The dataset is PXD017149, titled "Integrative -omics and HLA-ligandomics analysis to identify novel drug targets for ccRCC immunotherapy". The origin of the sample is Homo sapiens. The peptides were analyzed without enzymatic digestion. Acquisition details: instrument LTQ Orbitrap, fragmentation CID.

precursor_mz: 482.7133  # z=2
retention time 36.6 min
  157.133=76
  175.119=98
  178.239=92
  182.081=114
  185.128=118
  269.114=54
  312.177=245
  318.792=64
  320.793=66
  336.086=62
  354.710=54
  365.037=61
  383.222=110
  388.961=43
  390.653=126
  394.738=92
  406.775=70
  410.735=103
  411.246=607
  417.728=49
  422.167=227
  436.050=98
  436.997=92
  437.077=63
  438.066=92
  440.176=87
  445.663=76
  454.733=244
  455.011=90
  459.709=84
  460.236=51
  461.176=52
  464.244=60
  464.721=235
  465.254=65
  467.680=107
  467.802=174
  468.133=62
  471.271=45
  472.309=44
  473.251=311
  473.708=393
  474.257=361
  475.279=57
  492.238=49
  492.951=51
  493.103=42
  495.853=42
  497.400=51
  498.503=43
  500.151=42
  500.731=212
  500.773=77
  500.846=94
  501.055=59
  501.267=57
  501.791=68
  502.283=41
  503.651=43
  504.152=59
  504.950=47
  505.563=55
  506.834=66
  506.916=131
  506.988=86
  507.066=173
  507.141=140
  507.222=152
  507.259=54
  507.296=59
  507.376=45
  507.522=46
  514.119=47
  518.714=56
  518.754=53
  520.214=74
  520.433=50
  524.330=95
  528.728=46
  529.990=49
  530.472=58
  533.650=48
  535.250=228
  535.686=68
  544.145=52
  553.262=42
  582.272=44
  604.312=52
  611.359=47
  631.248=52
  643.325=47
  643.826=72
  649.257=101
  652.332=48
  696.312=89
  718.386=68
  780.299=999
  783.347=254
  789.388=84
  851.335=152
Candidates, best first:
- LAMEHGGSY, confident, 99%
Modified residues: none | Monoisotopic mass: 963.4120 Da | Precursor error: +0.0 ppm | Backbone bonds with an ion: 7 of 8 | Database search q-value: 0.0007 | From protein: Plasmalemma vesicle-associated protein (PLVAP, Q9BX97) | Protein positions: 3-11
Annotated peaks: 780.299 y7, 473.708 precursor-H2O^2, 783.347 b8, 851.335 y8, 390.653 y7^2, 185.128 b2, 182.081 y1, 649.257 y6, 696.312 b7, 157.133 a2, 520.214 y5, 269.114 y2, 631.248 y6-H2O, 582.272 b5